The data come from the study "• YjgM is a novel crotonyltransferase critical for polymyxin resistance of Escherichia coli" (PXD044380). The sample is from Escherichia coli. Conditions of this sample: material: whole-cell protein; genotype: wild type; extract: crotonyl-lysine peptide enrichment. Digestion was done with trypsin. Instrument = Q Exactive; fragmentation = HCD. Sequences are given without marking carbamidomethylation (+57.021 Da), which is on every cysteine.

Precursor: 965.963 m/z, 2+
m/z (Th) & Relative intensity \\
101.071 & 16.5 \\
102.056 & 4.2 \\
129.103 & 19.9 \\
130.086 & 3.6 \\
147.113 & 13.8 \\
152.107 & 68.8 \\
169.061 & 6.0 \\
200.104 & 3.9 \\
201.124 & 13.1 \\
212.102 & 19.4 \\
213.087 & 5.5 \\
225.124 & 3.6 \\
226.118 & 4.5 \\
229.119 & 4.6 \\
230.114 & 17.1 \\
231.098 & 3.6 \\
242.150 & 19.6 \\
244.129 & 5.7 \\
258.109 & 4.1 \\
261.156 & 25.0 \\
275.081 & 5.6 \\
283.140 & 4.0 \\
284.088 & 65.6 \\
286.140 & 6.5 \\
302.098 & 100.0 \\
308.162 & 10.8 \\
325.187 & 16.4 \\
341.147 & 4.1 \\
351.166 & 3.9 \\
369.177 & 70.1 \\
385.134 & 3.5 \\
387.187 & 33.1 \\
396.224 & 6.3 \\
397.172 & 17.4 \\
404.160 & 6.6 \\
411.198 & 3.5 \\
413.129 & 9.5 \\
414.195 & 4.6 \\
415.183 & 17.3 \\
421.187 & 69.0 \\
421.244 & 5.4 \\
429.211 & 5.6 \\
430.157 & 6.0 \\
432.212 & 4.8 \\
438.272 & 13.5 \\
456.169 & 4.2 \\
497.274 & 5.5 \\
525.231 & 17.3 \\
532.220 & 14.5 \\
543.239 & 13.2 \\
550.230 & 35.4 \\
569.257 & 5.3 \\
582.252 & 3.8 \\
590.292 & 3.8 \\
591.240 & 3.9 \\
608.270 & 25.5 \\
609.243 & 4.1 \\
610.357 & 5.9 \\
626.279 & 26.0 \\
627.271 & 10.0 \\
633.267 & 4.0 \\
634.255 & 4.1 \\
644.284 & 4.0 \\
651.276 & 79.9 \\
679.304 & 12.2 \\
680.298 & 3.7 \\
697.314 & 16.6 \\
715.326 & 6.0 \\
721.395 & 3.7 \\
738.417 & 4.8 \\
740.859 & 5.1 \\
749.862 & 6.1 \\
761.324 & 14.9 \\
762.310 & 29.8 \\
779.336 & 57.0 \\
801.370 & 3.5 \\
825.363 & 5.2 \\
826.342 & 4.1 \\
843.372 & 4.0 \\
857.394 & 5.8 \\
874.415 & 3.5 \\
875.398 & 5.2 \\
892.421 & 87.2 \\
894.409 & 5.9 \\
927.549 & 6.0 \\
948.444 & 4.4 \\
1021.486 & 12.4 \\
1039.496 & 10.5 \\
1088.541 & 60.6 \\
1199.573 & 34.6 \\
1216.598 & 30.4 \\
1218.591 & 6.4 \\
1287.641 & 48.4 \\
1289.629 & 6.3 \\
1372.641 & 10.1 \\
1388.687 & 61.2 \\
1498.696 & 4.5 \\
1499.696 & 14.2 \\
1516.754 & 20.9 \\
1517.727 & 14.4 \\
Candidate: EGDIQTAQK(+68.03)LQTECNK
Probability: 99%
Other candidates: none found
Molecular formula: C79H131N23O31S | Theoretical neutral mass: 1929.9102 Da | Matched intensity: 76% | Cleavages seen: 13 of 15 | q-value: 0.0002 | Protein match: N-acetylneuraminate lyase (nanA, P0A6L5) | Location: 226-241 | Measured neutral mass: 1929.911 Da | Residues whose order the peaks leave open: E1-D3
Peak identities:
ion	m/z
imm. Q	101.071
a1	102.056
y1-H2O	129.103
y1-NH3	130.086
y1	147.113
b2-H2O	169.061
internal AQ	200.104
internal DI-CO	201.124
internal QT-H2O	212.102
internal TE-H2O	213.087
internal DI	229.119
internal QT	230.114
internal TE	231.098
internal IQ	242.150
y2-NH3	244.129
y2	261.156
internal CN	275.081
b3-H2O	284.088
internal GDI	286.140
b3	302.098
internal QK(+68.03)	325.187
a4	387.187
internal AQK(+68.03)	396.224
b4-H2O	397.172
y3-NH3	404.160
internal GDIQ	414.195
b4	415.183
y3	421.187
internal QTAQ	429.211
internal QK(+68.03)L	438.272
internal TAQK(+68.03)	497.274
b5-H2O	525.231
y4-H2O	532.220
b5	543.239
y4	550.230
b6-H2O	626.279
y5-H2O	633.267
y5-NH3	634.255
b6	644.284
y5	651.276
b7-H2O	697.314
b7	715.326
y12-H2O^2	749.862
y6-H2O	761.324
y6-NH3	762.310
y6	779.336
y7-H2O	874.415
y7-NH3	875.398
y7	892.421
b9-H2O	1021.486
b9	1039.496
y8	1088.541
y9-NH3	1199.573
y9	1216.598
y10	1287.641
y11	1388.687
y12	1516.754